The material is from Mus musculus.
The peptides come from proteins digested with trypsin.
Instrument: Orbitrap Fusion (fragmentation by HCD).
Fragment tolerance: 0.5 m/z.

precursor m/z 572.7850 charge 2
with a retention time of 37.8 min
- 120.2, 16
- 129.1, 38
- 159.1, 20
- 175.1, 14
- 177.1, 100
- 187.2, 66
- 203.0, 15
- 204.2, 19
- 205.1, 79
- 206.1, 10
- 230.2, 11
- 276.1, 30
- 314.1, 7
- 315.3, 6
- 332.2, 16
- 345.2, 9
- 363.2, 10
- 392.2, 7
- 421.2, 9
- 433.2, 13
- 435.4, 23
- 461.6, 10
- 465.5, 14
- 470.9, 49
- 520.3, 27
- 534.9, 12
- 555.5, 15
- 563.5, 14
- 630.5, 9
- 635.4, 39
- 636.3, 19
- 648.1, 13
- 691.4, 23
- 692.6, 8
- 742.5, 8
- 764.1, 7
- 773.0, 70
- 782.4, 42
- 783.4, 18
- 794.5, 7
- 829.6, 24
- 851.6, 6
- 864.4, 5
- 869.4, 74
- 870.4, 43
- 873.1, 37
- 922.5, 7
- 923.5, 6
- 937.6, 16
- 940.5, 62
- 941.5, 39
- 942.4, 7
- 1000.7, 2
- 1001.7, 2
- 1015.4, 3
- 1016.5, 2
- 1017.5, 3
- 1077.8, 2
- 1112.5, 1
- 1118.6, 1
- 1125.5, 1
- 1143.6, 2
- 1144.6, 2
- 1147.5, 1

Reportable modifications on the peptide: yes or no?
No, none to report.

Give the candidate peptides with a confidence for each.
  GFASFDSTKGK - confident, 99%

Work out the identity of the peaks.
{"120.2": "immonium F", "129.1": "y_1-H2O", "177.1": "a_2", "187.2": "b_2-H2O", "204.2": "y_2", "205.1": "b_2", "276.1": "b_3", "314.1": "y_3-H2O", "332.2": "y_3", "345.2": "b_4-H2O", "363.2": "b_4", "392.2": "y_7++", "433.2": "y_4", "435.4": "y_8++", "470.9": "y_9++", "520.3": "y_5", "635.4": "y_6", "636.3": "y_6 isotope", "782.4": "y_7", "783.4": "y_7 isotope", "851.6": "y_8-H2O", "869.4": "y_8", "870.4": "y_8 isotope", "922.5": "y_9-H2O", "940.5": "y_9"}

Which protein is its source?
U4/U6.U5 small nuclear ribonucleoprotein 27 kDa protein (Snrnp27, Q8K194), residues 108 to 118.